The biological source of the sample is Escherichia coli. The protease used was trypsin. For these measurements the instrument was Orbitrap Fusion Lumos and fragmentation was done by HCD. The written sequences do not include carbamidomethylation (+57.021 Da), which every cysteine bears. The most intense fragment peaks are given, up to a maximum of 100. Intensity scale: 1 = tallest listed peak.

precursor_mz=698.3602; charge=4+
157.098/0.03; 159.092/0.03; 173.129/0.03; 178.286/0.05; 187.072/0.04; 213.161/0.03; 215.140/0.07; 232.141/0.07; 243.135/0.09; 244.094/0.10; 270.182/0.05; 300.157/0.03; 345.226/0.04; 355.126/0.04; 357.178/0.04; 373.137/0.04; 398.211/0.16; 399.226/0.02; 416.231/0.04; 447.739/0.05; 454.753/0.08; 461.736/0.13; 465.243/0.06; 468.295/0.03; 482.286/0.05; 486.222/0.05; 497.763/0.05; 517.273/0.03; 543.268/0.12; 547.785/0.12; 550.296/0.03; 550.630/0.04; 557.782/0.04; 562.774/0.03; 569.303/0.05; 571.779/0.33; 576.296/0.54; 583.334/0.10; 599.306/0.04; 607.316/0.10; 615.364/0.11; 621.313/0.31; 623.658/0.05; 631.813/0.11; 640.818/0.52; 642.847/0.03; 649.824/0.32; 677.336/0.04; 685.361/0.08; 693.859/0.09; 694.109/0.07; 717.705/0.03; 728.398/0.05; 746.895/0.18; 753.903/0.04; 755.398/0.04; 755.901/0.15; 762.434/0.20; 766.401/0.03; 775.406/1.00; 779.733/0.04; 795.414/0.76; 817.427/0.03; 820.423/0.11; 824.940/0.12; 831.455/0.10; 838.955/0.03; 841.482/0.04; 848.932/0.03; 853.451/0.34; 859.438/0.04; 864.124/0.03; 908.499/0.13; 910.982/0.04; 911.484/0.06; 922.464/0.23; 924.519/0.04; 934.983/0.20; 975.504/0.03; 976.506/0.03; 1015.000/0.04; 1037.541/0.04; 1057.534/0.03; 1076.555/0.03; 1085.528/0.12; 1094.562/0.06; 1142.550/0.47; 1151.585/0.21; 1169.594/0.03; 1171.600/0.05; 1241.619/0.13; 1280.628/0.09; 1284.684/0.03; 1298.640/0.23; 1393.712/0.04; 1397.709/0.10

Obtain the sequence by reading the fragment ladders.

The neutral mass is 2789.412 Da for the 4+ precursor at m/z 698.3602.

Stepping through the y ions from the C-terminus, beginning from water plus a proton (19.018):
y2 232.141: +213.123 = a gap, perhaps G + R, or N + V
y3 345.226: +113.085 = L/I
y4 482.286: +137.060 = H
y5 583.334: +101.048 = T
y7 795.414: +212.080 = a gap, perhaps D + P
y8 908.499: +113.085 = L/I
y9 1037.541: +129.042 = E
y10 1094.562: +57.021 = G
y11 1151.585: +57.023 = G
y12 1280.628: +129.043 = E
y13 1393.712: +113.084 = L/I
Gap between the last y ion and the whole peptide (MH+): 1396.71 = an open gap

Take a proton (1.007) as the start and read the b series from the N-terminus:
b ion 468.295: +467.288 = an open gap
b ion 615.364: +147.069 = F
b ion 762.434: +147.070 = F
b ion 922.464: +160.030 = C(+57.02)
b ion 1085.528: +163.064 = Y
b ion 1142.550: +57.022 = G
b ion 1241.619: +99.069 = V
b ion 1298.640: +57.021 = G
b ion 1397.709: +99.069 = V

Combined: (467.288 Da)FFCYGVGVLEGGEL(212.080 Da)THL(213.123 Da). These steps give only the mass of each gap. Leu and Ile weigh the same, so both are written L.

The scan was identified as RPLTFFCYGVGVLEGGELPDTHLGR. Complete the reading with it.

- RPLT: calculated 467.286, observed 467.288
- PD: calculated 212.080, observed 212.080
- GR: calculated 213.123, observed 213.123
The peptide's calculated mass is 2789.396 Da.

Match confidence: 0.98
Fragment assignments: y15^2+ = 775.406; y7 = 795.414; y11^2+ = 576.296; y12^2+ = 640.818; b9 = 1142.550; y17^2+ = 853.451; b9^2+ = 571.779; b11^2+ = 649.824; b10^2+ = 621.313; b7 = 922.464; b11 = 1298.640; y11 = 1151.585; b6 = 762.434; y18^2+ = 934.983; y14^2+ = 746.895; y7^2+ = 398.211; b13^2+ = 755.901; b10 = 1241.619; y8 = 908.499; b7^2+ = 461.736; b8 = 1085.528; b8^2+ = 543.268; y16^2+ = 824.940; y10^2+ = 547.785; b14^2+ = 820.423; b5 = 615.364; y12-H2O^2+ = 631.813; b12 = 1397.709; int(EGG) = 244.094; y5 = 583.334; int(LE) = 243.135; p-H2O^4+ = 693.859; y12 = 1280.628; y8^2+ = 454.753; y2 = 232.141; p-NH3^4+ = 694.109; int(LT) = 215.140; y10 = 1094.562; y13^3+ = 465.243; y18^3+ = 623.658; int(GVL) = 270.182; y17^3+ = 569.303; y4 = 482.286; y13 = 1393.712; y16^3+ isotope = 550.630; int(LEGG) = 357.178; y3 = 345.226; y9 = 1037.541; int(EG) = 187.072; y19^2+ = 1015.000; int(EGGE) = 373.137; b4 = 468.295; b9-H2O^2+ = 562.774; a8 = 1057.534; int(GV) = 157.098; y16^3+ = 550.296; int(LEG) = 300.157; int(VL) = 213.161; y15^3+ = 517.273; y15-H2O^2+ = 766.401; b15^2+ = 848.932; y10-H2O = 1076.555; int(GVLE) = 399.226